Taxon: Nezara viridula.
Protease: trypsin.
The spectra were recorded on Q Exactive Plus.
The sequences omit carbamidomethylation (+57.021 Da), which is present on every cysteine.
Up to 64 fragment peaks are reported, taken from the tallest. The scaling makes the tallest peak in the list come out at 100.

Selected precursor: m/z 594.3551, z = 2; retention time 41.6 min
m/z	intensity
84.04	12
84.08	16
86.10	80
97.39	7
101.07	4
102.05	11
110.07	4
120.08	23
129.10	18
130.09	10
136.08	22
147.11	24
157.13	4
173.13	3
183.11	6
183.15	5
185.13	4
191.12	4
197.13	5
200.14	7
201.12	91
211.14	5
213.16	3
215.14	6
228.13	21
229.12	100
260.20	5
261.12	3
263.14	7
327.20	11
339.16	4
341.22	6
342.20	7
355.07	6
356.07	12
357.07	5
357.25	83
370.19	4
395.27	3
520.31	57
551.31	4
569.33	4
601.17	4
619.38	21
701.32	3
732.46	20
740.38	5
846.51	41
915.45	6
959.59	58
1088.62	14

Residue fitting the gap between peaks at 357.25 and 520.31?
A difference of 163.06 is observed; it matches tyrosine (Y), residue mass 163.06.

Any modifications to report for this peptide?
No, none.

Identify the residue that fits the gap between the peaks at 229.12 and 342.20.
The peaks are 113.08 apart, matching leucine or isoleucine (L/I) with residue mass 113.08.

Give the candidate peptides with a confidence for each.
VELNLVYPIK
Chance of being right: 0.99

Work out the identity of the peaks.
84.04	immonium E-18
84.08	immonium K-17
86.10	immonium L/I
102.05	immonium E
129.10	y1-18
130.09	y1-17
136.08	immonium Y
147.11	y1
183.15	internal PI-28
200.14	internal LN-28
201.12	a2
211.14	internal PI
213.16	internal LV
228.13	internal LN
229.12	b2
260.20	y2
261.12	internal YP
263.14	internal VY
327.20	internal NLV
341.22	internal LNL
342.20	b3
357.25	y3
520.31	y4
551.31	b5-18
569.33	b5
619.38	y5
732.46	y6
846.51	y7
959.59	y8